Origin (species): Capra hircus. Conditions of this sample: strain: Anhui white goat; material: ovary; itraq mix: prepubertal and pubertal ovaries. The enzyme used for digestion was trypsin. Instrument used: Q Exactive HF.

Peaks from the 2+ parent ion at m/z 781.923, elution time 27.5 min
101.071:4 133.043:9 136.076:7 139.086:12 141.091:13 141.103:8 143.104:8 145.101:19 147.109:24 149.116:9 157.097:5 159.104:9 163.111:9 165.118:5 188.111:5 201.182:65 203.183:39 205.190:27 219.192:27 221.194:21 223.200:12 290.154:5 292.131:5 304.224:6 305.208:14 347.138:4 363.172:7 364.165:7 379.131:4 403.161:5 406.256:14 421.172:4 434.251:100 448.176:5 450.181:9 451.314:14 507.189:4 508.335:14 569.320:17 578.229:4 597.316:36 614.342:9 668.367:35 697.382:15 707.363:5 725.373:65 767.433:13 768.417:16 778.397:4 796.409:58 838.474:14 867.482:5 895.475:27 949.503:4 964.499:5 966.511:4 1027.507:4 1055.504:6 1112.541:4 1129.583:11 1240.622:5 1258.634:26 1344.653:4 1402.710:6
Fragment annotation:
451.31	y(1) +K(+304.21)
508.34	y(2) +G
668.37	y(3) +C(+57.02)
767.43	y(4) +V
838.47	y(5) +A
1129.58	y(7) +YQ
434.25	b(1) +(+304.21)-E
597.32	b(2) +Y
725.37	b(3) +Q
796.41	b(4) +A
895.48	b(5) +V
1055.50	b(6) +C(+57.02)
1112.54	b(7) +G
949.50	y(6)-NH3
707.36	b(3)-H2O
778.40	b(4)-H2O
406.26	a(1)
569.32	a(2)
697.38	a(3)
768.42	a(4)
867.48	a(5)
1027.51	a(6)
101.07	Q immonium
133.04	C(cam) immonium
136.08	Y immonium
305.21	whole tag
Candidate peptides:
1. (+304.21)-EYQAVC(+57.02)GK(+304.21): 99%
Modified residues: an iTRAQ 8-plex tag on the N-terminus, carbamidomethylation on C6 and an iTRAQ 8-plex tag on K8
Chemical formula: C54[13C]14H111N17[15N]2O20S
Calculated mass: 1561.8384 Da
Intensity explained: 54%
Source protein: Annexin (ANXA3, A0A8C2NM08)
Residues: 86-93
Order not fixed by the main ion series: none